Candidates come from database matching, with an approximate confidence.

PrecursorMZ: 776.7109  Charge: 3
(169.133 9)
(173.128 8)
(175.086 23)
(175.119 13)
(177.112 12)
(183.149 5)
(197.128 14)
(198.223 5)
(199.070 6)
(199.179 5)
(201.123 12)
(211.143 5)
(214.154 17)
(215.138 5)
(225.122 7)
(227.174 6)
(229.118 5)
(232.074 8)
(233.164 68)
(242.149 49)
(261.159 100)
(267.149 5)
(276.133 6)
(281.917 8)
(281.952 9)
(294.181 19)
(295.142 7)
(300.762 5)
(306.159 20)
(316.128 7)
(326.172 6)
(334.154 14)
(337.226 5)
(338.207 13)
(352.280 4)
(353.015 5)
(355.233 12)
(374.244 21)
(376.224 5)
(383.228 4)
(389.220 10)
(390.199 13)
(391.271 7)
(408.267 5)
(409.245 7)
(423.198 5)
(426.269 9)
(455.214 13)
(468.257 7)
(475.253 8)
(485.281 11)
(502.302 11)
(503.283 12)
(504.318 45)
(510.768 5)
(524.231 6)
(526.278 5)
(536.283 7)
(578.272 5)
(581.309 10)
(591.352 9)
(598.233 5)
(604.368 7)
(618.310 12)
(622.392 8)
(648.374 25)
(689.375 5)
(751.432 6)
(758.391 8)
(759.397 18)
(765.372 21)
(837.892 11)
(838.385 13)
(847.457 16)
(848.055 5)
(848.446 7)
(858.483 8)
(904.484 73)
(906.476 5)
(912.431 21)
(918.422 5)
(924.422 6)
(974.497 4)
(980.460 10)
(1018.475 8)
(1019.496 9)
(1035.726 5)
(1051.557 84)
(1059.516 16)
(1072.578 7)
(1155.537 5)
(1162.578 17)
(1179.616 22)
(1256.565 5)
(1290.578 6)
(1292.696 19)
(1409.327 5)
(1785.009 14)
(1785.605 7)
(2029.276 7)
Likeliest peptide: QILAPVEESACQFFFDLNEK [99%]
Calculated mass: 2327.1144 Da | Share of listed intensity explained: 19% | Source protein: CWF19-like protein 1 (CWF19L1, Q69YN2) | Position in protein: 278-297 | Precursor neutral mass: 2327.111 Da
Assigned peaks:
242.15 → b2+
765.37 → y6+
912.43 → y7+
214.15 → a2+
1059.52 → y8+
338.21 → b3-NH3+
390.20 → y3+
503.28 → y4+
618.31 → y5+
355.23 → b3+
485.28 → y4-H2O+
426.27 → b4+
622.39 → b6+
225.12 → b2-NH3+
409.25 → b4-NH3+
1290.58 → y10+
751.43 → b7+
408.27 → b4-H2O+
337.23 → b3-H2O+

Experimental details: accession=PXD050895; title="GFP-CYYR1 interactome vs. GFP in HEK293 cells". Organism(s): Homo sapiens. Protein cleavage by trypsin. The spectra come from Q Exactive HF-X, and fragmentation was by HCD.